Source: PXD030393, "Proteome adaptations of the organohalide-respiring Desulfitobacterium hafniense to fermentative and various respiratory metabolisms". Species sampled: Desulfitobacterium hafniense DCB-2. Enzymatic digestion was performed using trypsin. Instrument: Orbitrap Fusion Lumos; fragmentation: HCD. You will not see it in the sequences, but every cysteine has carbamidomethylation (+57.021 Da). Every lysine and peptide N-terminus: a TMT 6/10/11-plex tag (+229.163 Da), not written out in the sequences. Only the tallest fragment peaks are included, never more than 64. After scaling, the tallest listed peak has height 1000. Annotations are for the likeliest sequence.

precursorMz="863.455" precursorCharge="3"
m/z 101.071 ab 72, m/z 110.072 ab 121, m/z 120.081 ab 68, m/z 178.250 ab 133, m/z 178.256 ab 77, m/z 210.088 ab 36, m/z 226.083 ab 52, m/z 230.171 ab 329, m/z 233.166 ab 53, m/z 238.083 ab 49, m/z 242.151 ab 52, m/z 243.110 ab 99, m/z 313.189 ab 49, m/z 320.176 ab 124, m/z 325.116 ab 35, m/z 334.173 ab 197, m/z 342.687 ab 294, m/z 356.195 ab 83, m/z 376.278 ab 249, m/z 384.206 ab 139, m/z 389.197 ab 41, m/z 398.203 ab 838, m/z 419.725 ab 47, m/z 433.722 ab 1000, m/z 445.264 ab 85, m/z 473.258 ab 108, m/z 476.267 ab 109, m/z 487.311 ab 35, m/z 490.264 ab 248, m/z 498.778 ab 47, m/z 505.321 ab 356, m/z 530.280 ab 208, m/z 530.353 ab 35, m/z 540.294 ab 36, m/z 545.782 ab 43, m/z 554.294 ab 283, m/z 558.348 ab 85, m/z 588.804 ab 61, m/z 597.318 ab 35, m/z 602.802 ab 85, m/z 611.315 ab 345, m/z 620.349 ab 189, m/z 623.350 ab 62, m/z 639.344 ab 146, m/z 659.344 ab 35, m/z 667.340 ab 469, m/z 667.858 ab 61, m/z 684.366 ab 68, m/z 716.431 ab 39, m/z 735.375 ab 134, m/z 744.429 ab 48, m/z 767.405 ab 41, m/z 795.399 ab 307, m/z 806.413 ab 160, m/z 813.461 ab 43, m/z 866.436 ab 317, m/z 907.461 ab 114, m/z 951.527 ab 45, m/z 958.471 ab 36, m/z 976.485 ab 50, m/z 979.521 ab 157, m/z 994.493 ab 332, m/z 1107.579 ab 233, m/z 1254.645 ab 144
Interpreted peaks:
m/z 376.28: y1+
m/z 505.32: y2+
m/z 620.35: y3+
m/z 735.38: y4+
m/z 806.41: y5+
m/z 907.46: y6+
m/z 994.49: y7+
m/z 1254.65: y9+
m/z 684.37: y10++
m/z 473.26: b2+
m/z 530.28: b3+
m/z 667.34: b4+
m/z 334.17: b4++
m/z 795.40: b5+
m/z 398.20: b5++
m/z 866.44: b6+
m/z 433.72: b6++
m/z 979.52: b7+
m/z 490.26: b7++
m/z 1107.58: b8+
m/z 554.29: b8++
m/z 611.32: b9++
m/z 667.86: b10++
m/z 487.31: y2-H2O+
m/z 976.49: y7-H2O+
m/z 389.20: b5-H2O++
m/z 545.78: b8-NH3++
m/z 602.80: b9-NH3++
m/z 659.34: b10-NH3++
m/z 445.26: a2+
m/z 639.34: a4+
m/z 767.41: a5+
m/z 951.53: a7+
m/z 242.15: IQ internal
m/z 243.11: QN internal
m/z 313.19: QAI internal
m/z 356.20: IQN internal
m/z 101.07: immonium Q
m/z 110.07: immonium H
m/z 120.08: immonium F
m/z 230.17: whole tag
Peptide call: NEGHQAIQNIFISTADN[Deamidated]EK
Probability: 99%
Theoretical neutral mass: 2587.3284 Da
Backbone bonds with an ion: 16 of 18
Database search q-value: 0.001
Stretches of unproven order: N1-E2, F11-I12